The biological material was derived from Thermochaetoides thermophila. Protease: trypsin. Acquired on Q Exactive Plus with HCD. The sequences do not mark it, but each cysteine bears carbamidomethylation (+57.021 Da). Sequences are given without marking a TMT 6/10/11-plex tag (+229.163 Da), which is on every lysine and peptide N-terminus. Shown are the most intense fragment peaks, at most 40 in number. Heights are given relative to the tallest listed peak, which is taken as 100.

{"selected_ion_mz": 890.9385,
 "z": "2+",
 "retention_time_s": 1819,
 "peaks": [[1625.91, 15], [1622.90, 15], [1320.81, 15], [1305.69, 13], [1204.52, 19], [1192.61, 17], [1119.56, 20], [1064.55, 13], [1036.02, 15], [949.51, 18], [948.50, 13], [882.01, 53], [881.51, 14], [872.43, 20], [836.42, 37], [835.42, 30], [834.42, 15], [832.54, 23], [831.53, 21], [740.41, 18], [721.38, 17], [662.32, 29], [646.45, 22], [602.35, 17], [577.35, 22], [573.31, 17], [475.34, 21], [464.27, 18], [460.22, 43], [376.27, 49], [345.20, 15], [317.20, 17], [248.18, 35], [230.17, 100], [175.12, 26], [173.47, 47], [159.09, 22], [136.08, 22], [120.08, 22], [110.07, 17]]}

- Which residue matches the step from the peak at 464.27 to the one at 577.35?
  Gap of 113.08 observed, consistent with residue mass 113.08 for leucine or isoleucine (L/I).

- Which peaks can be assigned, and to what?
  y1 +R 175.12, y5 662.32, y9 1204.52, b1 +S 317.20, b2 +F 464.27, b3 +L 577.35, b4 +Y 740.41, b7 +YTD 1119.56, Imm-F 120.08, Imm-Y 136.08, Imm-W 159.09, whole tag 230.17

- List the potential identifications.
  SFLYYTDETWAR
Estimated probability: 0.99

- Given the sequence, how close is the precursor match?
  The theoretical m/z is 890.9408, which gives an error of -2.6 ppm.

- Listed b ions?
  b1, b2, b3, b4 and b7.

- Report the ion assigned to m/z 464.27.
  mz=464.27; ion=b2; description=the first 2 residues (SF), charge 1+

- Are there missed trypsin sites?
  Count: 0.